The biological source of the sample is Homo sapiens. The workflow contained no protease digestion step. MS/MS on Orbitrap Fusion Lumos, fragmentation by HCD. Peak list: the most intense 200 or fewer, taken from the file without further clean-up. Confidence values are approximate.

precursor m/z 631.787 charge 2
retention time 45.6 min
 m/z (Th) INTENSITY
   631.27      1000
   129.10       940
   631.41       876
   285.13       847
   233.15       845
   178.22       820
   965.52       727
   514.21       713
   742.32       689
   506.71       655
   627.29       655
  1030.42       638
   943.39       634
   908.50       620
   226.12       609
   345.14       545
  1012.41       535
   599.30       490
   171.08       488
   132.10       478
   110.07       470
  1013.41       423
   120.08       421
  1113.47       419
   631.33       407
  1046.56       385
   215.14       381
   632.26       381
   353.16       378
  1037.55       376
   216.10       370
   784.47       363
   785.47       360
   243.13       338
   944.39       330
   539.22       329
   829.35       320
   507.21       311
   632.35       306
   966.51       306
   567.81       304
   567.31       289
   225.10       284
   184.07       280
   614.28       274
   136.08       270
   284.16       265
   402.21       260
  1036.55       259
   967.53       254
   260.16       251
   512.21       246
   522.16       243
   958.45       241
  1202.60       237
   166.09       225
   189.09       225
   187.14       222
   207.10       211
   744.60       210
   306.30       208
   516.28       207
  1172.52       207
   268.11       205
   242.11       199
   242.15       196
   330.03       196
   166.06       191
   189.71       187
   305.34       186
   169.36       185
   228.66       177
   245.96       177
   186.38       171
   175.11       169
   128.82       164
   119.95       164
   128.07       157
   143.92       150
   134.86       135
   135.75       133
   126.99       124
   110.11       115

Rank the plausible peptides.
FHNDIDSNSTI (almost certain)

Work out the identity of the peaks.
b2 at 285.13, y2 at 233.15, b4 at 514.21, b6 at 742.32, b9-18^2 at 506.71, b5 at 627.29, b9 at 1030.42, b8 at 943.39, b9-18 at 1012.41, a5 at 599.30, y1 at 132.10, Imm-H at 110.07, b9-18 M+1 at 1013.41, Imm-F at 120.08, b10-18 at 1113.47, y2-18 at 215.14, b8 M+1 at 944.39, b7 at 829.35, b9-18^2 M+1 at 507.21

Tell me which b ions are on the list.
b2, b4, b5, b6, b7, b8 and b9.